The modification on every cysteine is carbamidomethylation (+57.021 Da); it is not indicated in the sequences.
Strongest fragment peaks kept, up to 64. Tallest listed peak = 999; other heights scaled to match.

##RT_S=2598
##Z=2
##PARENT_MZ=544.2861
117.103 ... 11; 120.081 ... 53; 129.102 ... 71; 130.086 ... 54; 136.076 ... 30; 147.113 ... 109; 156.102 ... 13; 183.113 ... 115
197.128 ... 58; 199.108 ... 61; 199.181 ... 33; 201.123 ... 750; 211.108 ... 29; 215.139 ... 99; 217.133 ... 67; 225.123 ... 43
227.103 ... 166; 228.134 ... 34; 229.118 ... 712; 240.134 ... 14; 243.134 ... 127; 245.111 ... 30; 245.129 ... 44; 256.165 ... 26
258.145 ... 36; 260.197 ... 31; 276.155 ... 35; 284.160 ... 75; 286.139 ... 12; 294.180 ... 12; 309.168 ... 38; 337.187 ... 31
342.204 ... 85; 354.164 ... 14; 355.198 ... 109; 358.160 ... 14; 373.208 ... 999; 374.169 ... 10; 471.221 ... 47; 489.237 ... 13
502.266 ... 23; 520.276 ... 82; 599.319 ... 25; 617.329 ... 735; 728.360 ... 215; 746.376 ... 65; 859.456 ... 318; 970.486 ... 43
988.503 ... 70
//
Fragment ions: 120.081 is Imm-F; 129.102 is y(1)-H2O; 130.086 is y(1)-NH3; 147.113 is y(1); 199.108 is EP-CO internal; 201.123 is a(2); 211.108 is b(2)-H2O; 215.139 is Q[Deamidated]L-CO internal; 217.133 is PF-CO internal; 227.103 is EP internal; 229.118 is b(2); 243.134 is Q[Deamidated]L internal; 245.129 is PF internal; 258.145 is y(2)-H2O; 276.155 is y(2); 309.168 is y(5)^2; 342.204 is b(3); 355.198 is y(3)-H2O; 373.208 is y(3); 374.169 is EPF internal; 471.221 is EPFP internal; 502.266 is y(4)-H2O; 520.276 is y(4); 599.319 is y(5)-H2O; 617.329 is y(5); 728.360 is y(6)-H2O; 746.376 is y(6); 859.456 is y(7); 970.486 is y(8)-H2O; 988.503 is y(8)
Possible sequences:
1. VQ[Deamidated]LEPFPEK	0.99
Mods: deamidation on Q2
Elemental formula: C51H78N10O16
Theoretical neutral mass: 1086.5597 Da
Precursor error: -1.9 ppm
Share of listed intensity explained: 90%
Observed mass: 1086.558 Da
Residues the ladder does not order: none

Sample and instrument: The specimen is from Homo sapiens. The protease here was trypsin. Fragmentation type: HCD.